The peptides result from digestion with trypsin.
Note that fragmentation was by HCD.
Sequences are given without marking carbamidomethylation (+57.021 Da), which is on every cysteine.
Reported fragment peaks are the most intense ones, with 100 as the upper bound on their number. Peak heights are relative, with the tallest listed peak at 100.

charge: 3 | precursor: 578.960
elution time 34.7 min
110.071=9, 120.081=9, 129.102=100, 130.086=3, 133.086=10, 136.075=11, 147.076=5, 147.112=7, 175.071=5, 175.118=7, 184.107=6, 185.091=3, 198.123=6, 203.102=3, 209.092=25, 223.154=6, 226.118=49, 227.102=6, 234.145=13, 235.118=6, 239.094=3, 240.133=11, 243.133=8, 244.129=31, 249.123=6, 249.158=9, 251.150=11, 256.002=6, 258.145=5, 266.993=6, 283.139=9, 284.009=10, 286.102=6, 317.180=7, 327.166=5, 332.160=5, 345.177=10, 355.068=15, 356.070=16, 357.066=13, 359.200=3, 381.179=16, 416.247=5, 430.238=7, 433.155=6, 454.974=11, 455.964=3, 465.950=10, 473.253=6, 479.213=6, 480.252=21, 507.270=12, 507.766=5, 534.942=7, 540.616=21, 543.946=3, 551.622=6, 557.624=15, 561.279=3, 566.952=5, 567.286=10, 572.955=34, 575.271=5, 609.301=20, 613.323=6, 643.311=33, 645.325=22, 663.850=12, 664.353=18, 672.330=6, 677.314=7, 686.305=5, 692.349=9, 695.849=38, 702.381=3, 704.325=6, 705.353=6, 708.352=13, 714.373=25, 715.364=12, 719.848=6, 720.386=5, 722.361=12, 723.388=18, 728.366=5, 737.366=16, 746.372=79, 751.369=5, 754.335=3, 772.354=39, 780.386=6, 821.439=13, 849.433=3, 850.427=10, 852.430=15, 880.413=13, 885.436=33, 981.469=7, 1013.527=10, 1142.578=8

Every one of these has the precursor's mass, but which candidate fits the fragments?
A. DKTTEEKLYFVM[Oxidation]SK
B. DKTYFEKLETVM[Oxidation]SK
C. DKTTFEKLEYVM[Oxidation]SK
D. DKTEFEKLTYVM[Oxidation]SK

C = DKTTFEKLEYVM[Oxidation]SK.

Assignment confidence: 99%
Peaks accounted for: imm(F) (120.081), y_1-H2O (129.102), y_1-NH3 (130.086), imm(Y) (136.075), y_1 (147.112), int(TT-H2O) (185.091), int(TT) (203.102), b_2-H2O (226.118), b_2-NH3 (227.102), y_2 (234.145), int(EK-H2O) (240.133), int(LE) (243.133), b_2 (244.129), int(TF) (249.123), int(EK) (258.145), a_3 (317.180), b_3-H2O (327.166), b_3 (345.177), y_3 (381.179), y_4-CH4SO (416.247), b_8-H2O++ (473.253), int(TTFE) (479.213), y_4 (480.252), y_8++ (507.270), y_13+++ (540.616), precursor-CH4SO+++ (557.624), precursor-H2O+++ (572.955), y_10-CH4SO++ (613.323), y_5 (643.311), y_10++ (645.325), y_11-CH4SO++ (663.850), y_11-CH4SO++ iso1 (664.353), y_11++ (695.849), b_6-H2O (704.325), y_6-CH4SO (708.352), y_12-CH4SO++ (714.373), y_12-H2O++ (737.366), y_12++ (746.372), b_12++ (751.369), y_6 (772.354), y_7-CH4SO (821.439), b_7 (850.427), y_7 (885.436), y_8 (1013.527), y_9 (1142.578)